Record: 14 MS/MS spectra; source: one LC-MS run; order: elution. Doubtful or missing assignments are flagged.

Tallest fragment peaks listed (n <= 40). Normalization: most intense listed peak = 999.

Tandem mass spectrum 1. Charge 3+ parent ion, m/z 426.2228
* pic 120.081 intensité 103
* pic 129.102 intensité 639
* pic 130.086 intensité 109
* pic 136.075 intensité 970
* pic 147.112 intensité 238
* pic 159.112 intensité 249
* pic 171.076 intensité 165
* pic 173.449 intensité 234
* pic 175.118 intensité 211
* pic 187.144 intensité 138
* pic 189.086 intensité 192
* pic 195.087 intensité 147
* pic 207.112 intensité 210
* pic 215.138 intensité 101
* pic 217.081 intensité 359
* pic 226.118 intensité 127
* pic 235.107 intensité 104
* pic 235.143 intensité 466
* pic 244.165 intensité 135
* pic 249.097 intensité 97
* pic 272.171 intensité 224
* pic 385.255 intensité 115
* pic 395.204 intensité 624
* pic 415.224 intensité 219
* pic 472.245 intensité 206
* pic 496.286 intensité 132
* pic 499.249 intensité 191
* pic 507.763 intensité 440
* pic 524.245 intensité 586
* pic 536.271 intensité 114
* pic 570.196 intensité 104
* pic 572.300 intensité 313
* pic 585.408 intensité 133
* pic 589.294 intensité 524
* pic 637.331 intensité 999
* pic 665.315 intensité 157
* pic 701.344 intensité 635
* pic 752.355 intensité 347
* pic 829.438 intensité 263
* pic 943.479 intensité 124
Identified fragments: no assignments
Likeliest peptide: no confident match
Neutral mass: 1275.647 Da

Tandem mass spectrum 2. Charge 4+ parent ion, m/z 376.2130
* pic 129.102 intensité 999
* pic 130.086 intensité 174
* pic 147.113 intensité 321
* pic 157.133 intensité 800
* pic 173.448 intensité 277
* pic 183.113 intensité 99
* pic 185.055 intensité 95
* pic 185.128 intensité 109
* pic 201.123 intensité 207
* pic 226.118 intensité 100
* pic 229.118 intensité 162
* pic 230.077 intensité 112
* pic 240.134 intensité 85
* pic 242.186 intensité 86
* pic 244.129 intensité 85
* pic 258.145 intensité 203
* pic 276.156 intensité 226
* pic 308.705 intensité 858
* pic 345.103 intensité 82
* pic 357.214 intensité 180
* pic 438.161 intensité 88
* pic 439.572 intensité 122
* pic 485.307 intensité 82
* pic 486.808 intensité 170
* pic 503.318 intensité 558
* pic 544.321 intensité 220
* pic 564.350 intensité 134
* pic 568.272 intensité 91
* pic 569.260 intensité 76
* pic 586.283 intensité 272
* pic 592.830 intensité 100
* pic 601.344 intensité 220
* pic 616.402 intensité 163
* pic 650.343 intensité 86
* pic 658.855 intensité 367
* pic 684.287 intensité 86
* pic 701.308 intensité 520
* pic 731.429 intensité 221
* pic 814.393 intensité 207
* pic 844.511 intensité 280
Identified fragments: y1-H2O (129.102), y5^2 (308.705), a2 (157.133), y4 (503.318), y11^2 (658.855), y1 (147.113), y7 (844.511), y2 (276.156), y6 (731.429), y9^2 (544.321), y10^2 (601.344), LD-CO internal (201.123), y2-H2O (258.145), y3-H2O (357.214), y1-NH3 (130.086), y8^2 (486.808), y5 (616.402), LD internal (229.118), y11^3 (439.572), DN internal (230.077), b2 (185.128), y10-NH3^2 (592.830), y11-NH3^2 (650.343), KL internal (242.186), DK internal (244.129), y4-H2O (485.307), DND internal (345.103)
Likeliest peptide: ALDNDKLDIKVEK isolated at M+1
Confidence: 0.99
Close rivals: none close
Intensity explained: 77%
Cleavages seen: 10 of 12
Neutral mass: 1500.823 Da (M+1 peak)

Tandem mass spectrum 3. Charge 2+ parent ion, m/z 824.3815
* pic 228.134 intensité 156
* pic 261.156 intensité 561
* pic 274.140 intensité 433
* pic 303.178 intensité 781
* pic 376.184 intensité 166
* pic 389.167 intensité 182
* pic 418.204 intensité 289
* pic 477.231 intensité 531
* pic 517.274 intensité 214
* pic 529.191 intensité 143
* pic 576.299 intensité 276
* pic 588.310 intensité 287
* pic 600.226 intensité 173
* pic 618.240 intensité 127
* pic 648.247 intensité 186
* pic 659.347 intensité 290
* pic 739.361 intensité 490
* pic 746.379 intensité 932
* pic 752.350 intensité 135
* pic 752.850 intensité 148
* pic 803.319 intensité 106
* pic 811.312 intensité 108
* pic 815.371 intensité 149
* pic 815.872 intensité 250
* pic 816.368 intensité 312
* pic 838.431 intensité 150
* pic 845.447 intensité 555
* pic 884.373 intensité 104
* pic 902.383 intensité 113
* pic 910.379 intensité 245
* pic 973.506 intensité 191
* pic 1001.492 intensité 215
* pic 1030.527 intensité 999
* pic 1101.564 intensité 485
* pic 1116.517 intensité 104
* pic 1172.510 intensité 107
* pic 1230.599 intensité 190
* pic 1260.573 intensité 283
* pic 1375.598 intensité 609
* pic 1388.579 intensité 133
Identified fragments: y10 (1030.527), y7 (746.379), y2 (303.178), y8 (845.447), y11 (1101.564), prec-NH3^2 M+1 (816.368), y6 (659.347), y3 (418.204), y5 (588.310), prec-NH3^2 (815.872), y4 (517.274), y9 (973.506), y12 (1230.599), b7-H2O (600.226), QV internal (228.134), prec-H2O^2 (815.371), b6-H2O (529.191), b7 (618.240), b10 (902.383), b9 (803.319), b10-H2O (884.373)
Likeliest peptide: TGN[+0.9840]GSEAGQVSAAVDQR
Confidence: 0.90
Close rivals: none close
Mass error: -0.7 ppm
Intensity explained: 57%
Cleavages seen: 11 of 16
Neutral mass: 1646.748 Da

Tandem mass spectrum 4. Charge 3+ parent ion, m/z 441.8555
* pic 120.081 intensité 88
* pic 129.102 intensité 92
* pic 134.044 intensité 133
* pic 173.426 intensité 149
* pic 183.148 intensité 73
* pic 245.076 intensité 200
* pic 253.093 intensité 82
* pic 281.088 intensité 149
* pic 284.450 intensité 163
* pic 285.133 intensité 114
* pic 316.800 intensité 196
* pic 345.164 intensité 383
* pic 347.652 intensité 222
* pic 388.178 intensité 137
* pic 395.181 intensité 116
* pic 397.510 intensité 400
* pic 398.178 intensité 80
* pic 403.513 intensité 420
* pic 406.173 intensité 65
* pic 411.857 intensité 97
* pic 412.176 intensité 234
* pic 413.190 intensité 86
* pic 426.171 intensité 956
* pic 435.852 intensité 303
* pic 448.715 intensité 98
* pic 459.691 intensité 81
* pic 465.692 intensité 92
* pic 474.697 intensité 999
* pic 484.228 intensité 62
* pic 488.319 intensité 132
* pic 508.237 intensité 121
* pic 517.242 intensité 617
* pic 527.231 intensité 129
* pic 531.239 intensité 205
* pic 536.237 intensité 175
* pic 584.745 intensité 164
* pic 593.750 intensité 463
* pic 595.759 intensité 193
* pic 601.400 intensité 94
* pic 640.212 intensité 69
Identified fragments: b8^2 (474.697), b7^2 (426.171), prec-H2O^3 (435.852), b9^2 (531.239), y2-H2O (245.076), b10^2 (595.759), y1 (134.044), b3-H2O (395.181), b2 (285.133), b8-H2O^2 (465.692), imm F (120.081), b3 (413.190), y5 (640.212), b4 (484.228)
Likeliest peptide: HFQASLEPIED, carrying a calcium ion in place of two protons (+37.947 Da) at an undetermined site
Confidence: 0.90
Close rivals: none close
Neutral mass: 1322.545 Da

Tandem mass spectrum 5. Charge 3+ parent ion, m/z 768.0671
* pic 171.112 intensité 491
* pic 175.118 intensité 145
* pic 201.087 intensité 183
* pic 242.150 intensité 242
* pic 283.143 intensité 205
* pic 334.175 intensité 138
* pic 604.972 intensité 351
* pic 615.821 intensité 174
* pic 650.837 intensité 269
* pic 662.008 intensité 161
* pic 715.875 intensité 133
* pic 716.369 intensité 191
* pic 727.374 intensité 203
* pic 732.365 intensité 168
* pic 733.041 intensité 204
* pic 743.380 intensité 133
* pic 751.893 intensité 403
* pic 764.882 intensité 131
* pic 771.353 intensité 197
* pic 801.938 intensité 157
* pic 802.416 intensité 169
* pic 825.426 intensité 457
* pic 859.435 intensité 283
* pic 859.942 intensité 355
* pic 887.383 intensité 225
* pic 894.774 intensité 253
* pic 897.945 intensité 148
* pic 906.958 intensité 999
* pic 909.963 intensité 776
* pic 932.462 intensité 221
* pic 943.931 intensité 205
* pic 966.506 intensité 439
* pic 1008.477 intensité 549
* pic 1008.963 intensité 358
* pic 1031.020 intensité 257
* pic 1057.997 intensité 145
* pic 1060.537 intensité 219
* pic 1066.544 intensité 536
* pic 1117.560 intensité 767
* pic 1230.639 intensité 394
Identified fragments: y18^2 (909.963), y11 (1117.560), y21^2 (1066.544), b2 (171.112), y19^2 (966.506), y12 (1230.639), y17^2 M+1 (859.942), y17^2 (859.435), y20^2 (1031.020), b3 (242.150), y10 (1060.537), AE internal (201.087), y12^2 (615.821), y1 (175.118), y14^2 (715.875)
Likeliest peptide: AVAELTDATTVIGGGDSVNAVK[+58.0055]R
Confidence: 0.65
Close rivals: none close
Neutral mass: 2301.179 Da

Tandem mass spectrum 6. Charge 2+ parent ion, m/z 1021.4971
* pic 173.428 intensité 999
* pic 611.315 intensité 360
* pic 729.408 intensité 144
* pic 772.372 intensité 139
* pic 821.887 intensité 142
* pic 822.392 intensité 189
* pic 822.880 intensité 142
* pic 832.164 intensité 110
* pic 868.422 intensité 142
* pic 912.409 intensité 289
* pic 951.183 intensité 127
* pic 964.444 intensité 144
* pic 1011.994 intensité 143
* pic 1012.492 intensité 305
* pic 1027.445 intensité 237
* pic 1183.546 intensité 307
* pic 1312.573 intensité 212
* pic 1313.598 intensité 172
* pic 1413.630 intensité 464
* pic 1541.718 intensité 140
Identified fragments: y12 (1413.630), y5 (611.315), y10 (1183.546), prec-NH3^2 (1012.492), y7 (912.409), y8 (1027.445), y11 (1312.573), y14^2 M+1 (822.392), y17^2 (964.444), b7 (729.408), prec-H2O^2 (1011.994), y14^2 (821.887), y13 (1541.718)
Likeliest peptide: LGIDTKTEGVDWDTAYTR isolated at M+1
Confidence: 0.99
Close rivals: none close
Intensity explained: 63%
Cleavages seen: 9 of 17
Neutral mass: 2040.980 Da (M+1 peak)

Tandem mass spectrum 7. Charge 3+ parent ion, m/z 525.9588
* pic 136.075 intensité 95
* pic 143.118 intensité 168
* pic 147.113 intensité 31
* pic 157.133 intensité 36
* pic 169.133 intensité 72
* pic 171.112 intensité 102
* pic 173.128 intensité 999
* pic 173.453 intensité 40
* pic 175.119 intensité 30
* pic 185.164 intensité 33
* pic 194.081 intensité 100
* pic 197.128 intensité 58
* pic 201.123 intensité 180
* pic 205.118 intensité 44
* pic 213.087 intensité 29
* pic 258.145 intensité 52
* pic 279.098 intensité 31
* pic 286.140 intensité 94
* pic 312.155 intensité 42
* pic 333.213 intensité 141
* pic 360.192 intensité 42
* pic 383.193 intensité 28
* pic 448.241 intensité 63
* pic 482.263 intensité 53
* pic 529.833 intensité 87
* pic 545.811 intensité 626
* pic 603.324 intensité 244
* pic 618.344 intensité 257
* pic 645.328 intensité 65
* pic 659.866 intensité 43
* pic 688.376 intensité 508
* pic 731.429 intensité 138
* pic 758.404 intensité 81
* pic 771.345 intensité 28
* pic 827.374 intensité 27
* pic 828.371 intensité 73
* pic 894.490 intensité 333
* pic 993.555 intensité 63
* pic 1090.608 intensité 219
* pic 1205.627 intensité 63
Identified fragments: a2 (173.128), y9^2 (545.811), y12^2 (688.376), y7 (894.490), y5 (618.344), y10^2 (603.324), y9 (1090.608), b2 (201.123), LG-CO internal (143.118), y2 (333.213), y6 (731.429), LG internal (171.112), imm Y (136.075), GLD internal (286.140), PV-CO internal (169.133), y8 (993.555), y3 (448.241), PV internal (197.128), b3 (258.145), y11^2 (659.866), DPV internal (312.155), PVY internal (360.192), y1 (147.113), DP internal (213.087), GLDP internal (383.193)
Likeliest peptide: SLGLDPVYLGIDK[+58.0055]K
Confidence: 0.40
Close rivals: SLGLDPVYLGIDKK[+58.0055], 0.35
Neutral mass: 1574.855 Da

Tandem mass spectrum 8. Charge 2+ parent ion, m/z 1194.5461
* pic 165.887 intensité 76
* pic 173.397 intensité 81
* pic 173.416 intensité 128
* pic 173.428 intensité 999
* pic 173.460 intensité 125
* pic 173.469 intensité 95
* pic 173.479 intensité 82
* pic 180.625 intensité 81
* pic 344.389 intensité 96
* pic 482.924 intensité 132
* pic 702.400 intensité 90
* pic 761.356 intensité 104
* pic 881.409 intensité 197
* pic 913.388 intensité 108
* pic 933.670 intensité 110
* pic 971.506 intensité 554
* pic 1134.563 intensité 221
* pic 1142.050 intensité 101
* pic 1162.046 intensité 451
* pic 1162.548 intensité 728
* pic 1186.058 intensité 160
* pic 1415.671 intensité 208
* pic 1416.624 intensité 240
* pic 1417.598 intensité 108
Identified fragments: prec-CH4SO^2 M+1 (1162.548), y8 (971.506), prec-CH4SO^2 (1162.046), y9 (1134.563), y12 (1415.671), y6 (761.356)
Likeliest peptide: AGFSSIM[+15.9949]FDGSHYPIEENIEK isolated at M+1
Confidence: 0.60
Close rivals: none close
Neutral mass: 2387.078 Da (M+1 peak)

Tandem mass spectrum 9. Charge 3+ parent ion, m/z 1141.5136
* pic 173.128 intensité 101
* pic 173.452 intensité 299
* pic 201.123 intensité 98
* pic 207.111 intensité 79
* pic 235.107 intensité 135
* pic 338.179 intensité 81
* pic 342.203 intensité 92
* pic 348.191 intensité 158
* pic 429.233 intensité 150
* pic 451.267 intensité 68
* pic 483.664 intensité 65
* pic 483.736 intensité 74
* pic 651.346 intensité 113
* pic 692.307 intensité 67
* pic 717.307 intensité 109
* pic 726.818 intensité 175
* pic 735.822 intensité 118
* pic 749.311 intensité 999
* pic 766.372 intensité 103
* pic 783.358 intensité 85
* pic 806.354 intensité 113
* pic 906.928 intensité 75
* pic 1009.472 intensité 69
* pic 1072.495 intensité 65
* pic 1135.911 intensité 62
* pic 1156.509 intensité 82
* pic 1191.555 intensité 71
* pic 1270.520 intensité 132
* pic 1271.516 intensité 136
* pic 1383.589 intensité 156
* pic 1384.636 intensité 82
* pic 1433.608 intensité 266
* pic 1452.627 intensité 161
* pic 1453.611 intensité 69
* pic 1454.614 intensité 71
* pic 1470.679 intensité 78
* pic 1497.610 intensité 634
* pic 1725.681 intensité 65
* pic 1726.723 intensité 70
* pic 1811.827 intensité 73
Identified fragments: y12^2 (749.311), y12 (1497.610), y12-CH4SO (1433.608), b13-H2O^2 (726.818), b13-H2O (1452.627), b3 (348.191), b12 (1383.589), DISI internal (429.233), y10 (1271.516), b2 (235.107), b11 (1270.520), b13^2 (735.822), y5 (651.346), y12-CH4SO^2 (717.307), y6 (766.372), IS-CO internal (173.128), IS internal (201.123), IID internal (342.203), b14-H2O^2 (783.358), y2 (338.179), a2 (207.111), b16 (1811.827), b13-NH3 M+1 (1454.614), b13-NH3 (1453.611), y3 (451.267), b12^2 (692.307)
Likeliest peptide: AYIYNDDKGDDISIIDIPEDM[+15.9949]QDDAELYR isolated at M+1
Confidence: 0.99
Close rivals: none close
Intensity explained: 78%
Cleavages seen: 12 of 28
Neutral mass: 3421.519 Da (M+1 peak)

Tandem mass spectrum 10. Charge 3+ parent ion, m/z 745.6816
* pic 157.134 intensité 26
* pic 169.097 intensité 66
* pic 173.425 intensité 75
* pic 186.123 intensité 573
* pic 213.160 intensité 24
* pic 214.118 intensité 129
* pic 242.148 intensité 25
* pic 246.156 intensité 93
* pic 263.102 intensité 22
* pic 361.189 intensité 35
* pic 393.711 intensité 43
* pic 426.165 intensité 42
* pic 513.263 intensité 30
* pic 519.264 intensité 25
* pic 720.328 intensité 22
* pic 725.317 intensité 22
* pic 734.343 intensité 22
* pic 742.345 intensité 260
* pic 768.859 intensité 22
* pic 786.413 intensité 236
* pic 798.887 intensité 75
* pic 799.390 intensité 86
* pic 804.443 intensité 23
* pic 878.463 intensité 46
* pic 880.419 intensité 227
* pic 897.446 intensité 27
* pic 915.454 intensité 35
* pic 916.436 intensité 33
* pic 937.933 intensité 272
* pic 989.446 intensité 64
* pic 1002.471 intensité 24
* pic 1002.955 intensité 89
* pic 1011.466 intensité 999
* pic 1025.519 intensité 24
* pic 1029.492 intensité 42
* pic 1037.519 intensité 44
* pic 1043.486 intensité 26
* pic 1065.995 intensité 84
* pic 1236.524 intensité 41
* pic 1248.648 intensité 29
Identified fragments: no assignments
Likeliest peptide: no peptide assigned
Neutral mass: 2234.023 Da

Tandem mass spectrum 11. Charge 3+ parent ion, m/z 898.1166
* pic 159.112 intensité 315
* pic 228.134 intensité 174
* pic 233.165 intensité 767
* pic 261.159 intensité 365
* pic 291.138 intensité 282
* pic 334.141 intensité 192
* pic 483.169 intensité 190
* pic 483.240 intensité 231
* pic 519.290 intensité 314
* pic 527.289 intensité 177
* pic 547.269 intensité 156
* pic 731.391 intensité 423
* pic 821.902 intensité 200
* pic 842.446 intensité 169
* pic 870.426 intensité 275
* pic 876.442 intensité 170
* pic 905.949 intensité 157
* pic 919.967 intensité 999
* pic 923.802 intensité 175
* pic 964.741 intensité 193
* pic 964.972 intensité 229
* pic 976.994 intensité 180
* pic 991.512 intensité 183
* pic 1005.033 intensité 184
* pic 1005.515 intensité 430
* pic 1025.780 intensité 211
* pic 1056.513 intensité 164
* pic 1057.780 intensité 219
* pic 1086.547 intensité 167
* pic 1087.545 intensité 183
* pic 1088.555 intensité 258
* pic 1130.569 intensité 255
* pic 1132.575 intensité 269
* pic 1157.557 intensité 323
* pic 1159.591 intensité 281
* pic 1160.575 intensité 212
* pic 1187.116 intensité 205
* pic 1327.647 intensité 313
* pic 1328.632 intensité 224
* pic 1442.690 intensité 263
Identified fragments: y17^2 (919.967), y10 (1157.557), a2 (159.112), y12 (1327.647), y8 (870.426), b11-H2O (1132.575), y13 (1442.690), y15^2 (821.902), FDA internal (334.141), y19^2 (1005.033), y5 (527.289), y20^2 (1086.547), y9 (1056.513)
Likeliest peptide: SVFDAYGLPVTVDGLTWDEVHTAAK isolated at M+1
Confidence: 0.90
Close rivals: none close
Intensity explained: 36%
Cleavages seen: 10 of 24
Neutral mass: 2691.328 Da (M+1 peak)

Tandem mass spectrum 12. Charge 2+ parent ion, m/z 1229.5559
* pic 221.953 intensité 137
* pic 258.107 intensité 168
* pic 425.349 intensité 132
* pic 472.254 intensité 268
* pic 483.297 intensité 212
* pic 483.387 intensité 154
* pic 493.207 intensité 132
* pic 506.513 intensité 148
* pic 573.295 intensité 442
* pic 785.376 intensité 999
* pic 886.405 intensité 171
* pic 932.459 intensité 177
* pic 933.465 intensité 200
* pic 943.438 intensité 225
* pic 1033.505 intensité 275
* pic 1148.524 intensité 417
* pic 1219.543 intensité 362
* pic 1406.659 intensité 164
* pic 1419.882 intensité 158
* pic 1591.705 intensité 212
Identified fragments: y7 (785.376), y5 (573.295), y10 (1148.524), y11 (1219.543), y9 (1033.505), y4 (472.254), y14 (1591.705), y8 M+1 (933.465), y8 (932.459), EQ internal (258.107)
Likeliest peptide: VSFEQFQADWADTFPDTPAER isolated at M+1
Confidence: 0.90
Close rivals: none close
Intensity explained: 68%
Cleavages seen: 8 of 20
Neutral mass: 2457.097 Da (M+1 peak)

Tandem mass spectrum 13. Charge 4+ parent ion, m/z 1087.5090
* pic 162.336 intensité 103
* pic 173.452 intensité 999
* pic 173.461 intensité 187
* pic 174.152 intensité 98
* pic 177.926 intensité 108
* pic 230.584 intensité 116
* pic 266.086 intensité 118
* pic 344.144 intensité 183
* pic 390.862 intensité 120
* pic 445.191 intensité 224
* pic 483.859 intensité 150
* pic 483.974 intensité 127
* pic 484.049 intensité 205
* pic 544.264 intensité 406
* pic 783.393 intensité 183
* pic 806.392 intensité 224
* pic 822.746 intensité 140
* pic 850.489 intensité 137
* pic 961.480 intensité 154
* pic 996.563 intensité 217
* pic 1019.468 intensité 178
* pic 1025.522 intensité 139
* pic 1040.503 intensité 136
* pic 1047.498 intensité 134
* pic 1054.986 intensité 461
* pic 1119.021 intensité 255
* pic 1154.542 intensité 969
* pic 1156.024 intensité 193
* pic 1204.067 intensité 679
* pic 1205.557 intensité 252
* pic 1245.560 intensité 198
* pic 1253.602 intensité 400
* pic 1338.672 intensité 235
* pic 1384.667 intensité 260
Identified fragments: y21^2 (1154.542), y22^2 (1204.067), y19^2 (1054.986), b5 (544.264), y23^2 (1253.602), y20^2 (1119.021), b7 (806.392), b4 (445.191), DEV internal (344.144), y7 (783.393), y18^2 (1019.468), y9-H2O (1025.522), y28^3 (1047.498)
Likeliest peptide: VTDEVVYLTADEEDNFVVAQANEALDEEGHFIHNNVSGR isolated at M+1
Confidence: 0.90
Close rivals: none close
Intensity explained: 51%
Cleavages seen: 11 of 38
Neutral mass: 4346.007 Da (M+1 peak)

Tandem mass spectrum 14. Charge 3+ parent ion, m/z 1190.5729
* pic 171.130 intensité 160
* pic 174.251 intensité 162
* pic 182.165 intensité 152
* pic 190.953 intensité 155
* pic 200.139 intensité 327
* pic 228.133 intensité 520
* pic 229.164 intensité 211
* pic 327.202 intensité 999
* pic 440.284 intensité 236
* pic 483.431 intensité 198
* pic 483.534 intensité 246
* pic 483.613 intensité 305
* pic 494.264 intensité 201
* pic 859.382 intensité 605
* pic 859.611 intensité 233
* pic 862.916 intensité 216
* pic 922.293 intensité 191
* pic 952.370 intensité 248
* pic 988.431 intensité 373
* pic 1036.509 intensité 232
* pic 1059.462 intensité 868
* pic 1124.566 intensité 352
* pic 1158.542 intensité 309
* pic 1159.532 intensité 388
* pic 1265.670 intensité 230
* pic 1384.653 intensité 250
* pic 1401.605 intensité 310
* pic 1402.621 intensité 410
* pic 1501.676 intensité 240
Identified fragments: b3 (327.202), y9 (1059.462), y7 (859.382), b2 (228.133), y24^2 (1402.621), y8 (988.431), a2 (200.139), y12 (1401.605), y10 (1158.542), y26^2 (1501.676), b4 (440.284), y4 (494.264)
Likeliest peptide: NLVIQPTHLM[+15.9949]N[+0.9840]GLEYTDLVNEVAEYSDAFEK
Confidence: 0.75
Close rivals: NLVIQPTHLM[+15.9949]NGLEYTDLVN[+0.9840]EVAEYSDAFEK, 0.15
Neutral mass: 3568.697 Da

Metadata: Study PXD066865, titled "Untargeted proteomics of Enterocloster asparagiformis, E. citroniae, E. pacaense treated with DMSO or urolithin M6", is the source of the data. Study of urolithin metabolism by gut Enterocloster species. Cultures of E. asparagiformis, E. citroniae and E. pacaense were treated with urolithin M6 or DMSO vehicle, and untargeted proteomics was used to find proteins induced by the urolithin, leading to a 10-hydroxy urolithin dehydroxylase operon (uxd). The sample: material: cell lysate; treatment: vehicle (DMSO); time: 4 h. Protease for the digest: trypsin. The mass spectrometer was Orbitrap Fusion.